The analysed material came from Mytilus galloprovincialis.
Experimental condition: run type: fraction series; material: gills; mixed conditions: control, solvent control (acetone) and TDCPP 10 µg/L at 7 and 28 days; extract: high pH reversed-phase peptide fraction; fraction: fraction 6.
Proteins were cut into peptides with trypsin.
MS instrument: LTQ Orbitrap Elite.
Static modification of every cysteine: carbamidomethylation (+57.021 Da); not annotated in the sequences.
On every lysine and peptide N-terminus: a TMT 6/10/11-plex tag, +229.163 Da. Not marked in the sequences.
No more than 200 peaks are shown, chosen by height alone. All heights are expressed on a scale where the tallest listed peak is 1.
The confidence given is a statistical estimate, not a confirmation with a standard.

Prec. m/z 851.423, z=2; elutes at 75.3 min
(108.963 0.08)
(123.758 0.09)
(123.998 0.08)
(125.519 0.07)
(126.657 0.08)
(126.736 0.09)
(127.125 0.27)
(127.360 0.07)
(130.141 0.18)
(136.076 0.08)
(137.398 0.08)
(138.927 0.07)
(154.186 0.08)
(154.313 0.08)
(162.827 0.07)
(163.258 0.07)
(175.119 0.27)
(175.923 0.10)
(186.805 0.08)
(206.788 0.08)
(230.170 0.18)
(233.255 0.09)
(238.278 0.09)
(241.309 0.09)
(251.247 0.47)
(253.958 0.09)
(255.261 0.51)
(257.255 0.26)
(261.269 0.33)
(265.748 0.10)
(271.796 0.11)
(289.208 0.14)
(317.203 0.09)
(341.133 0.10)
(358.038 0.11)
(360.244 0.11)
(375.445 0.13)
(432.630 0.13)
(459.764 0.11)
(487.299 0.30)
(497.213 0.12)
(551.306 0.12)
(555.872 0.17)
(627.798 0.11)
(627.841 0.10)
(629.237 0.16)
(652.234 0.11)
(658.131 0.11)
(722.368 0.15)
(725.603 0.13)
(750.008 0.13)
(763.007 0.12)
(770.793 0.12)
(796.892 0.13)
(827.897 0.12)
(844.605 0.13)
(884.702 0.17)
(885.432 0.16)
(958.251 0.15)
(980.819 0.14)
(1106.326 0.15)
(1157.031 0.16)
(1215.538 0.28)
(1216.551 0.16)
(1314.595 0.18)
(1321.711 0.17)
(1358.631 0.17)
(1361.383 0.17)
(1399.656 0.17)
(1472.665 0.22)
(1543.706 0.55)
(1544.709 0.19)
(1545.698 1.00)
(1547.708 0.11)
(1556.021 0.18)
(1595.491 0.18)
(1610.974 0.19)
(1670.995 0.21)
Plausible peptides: {"SAYGNYQSDQIAR": 0.99}
Elemental formula: C70[13C]4H113N20[15N]O25
Monoisotopic mass: 1700.8321 Da
Matched intensity: 21%
Source protein: Cilia- and flagella-associated protein 77 (MGAL_10B044027, A0A8B6F8W6)
Protein positions: 245-257
Taxon: Mytilus galloprovincialis
Neutral mass: 1700.831 Da
Annotation: {"127.125": "reporter ion", "130.141": "reporter ion", "136.076": "imm. Y", "175.119": "y1+", "230.170": "cleaved tag", "289.208": "a1+", "317.203": "b1+", "360.244": "a2+", "487.299": "y4+", "551.306": "b3+", "722.368": "b5+", "885.432": "b6+", "1215.538": "b9+", "1216.551": "b9+ 13C", "1314.595": "y11+"}